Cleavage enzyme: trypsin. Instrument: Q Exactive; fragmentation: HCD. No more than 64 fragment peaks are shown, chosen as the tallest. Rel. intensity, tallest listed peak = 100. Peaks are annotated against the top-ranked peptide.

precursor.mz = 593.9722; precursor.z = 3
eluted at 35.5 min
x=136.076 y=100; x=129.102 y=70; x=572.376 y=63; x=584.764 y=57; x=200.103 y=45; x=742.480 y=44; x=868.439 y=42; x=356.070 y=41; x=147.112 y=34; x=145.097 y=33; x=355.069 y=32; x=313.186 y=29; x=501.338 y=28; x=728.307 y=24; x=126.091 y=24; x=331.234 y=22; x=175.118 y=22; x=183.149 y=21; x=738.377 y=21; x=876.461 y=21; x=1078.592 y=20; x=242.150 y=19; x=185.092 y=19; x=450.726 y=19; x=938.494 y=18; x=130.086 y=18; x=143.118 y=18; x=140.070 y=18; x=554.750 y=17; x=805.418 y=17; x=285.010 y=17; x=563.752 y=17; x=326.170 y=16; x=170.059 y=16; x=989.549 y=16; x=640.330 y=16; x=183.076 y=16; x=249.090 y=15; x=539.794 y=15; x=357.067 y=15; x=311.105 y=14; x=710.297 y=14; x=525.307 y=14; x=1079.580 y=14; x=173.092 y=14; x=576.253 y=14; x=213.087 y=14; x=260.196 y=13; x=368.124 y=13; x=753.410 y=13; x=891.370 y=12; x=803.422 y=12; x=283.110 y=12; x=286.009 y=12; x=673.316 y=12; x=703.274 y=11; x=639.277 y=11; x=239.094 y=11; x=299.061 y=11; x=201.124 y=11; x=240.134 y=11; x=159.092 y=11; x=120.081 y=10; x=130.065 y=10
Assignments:
147.112  y1+ +K
260.196  y2+ +L
331.234  y3+ +A
501.338  y4+ +K[Acetyl]
572.376  y5+ +A
742.480  y7+ +GL
129.102  y1-H2O+
130.086  y1-NH3+
213.087  b2-H2O+
728.307  b6-H2O+
891.370  b7-H2O+
242.150  GLA internal
313.186  AK[Acetyl]A internal
126.091  immonium K(ac)-NH3
136.076  immonium Y
143.118  immonium K(ac)
Suggested sequence: ETEEKEYEGLAK[Acetyl]ALK - 0.40